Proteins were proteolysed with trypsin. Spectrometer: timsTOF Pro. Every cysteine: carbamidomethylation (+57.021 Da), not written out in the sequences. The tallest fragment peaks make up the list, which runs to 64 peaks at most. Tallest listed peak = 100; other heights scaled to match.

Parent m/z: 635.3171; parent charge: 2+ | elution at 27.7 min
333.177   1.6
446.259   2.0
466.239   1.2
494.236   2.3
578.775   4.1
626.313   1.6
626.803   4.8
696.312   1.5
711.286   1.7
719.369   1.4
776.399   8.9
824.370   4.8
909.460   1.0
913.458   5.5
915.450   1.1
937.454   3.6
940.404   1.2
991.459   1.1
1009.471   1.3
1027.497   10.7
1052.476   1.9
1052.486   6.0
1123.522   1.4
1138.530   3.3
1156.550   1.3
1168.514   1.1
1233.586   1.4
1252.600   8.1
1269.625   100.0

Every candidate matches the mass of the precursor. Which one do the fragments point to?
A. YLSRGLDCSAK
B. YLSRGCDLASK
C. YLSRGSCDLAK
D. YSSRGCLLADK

D; YSSRGCLLADK.

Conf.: 99%
Fragment annotation:
333.177  y3 +ADK
446.259  y4 +L
719.369  y6 +CL
776.399  y7 +G
494.236  b4
711.286  b6 +GC
824.370  b7 +L
937.454  b8 +L
1123.522  b10 +AD
991.459  b9-NH3
466.239  a4
909.460  a8
626.313  precursor-H2O(2+)
626.803  precursor-NH3(2+)
1269.625  precursor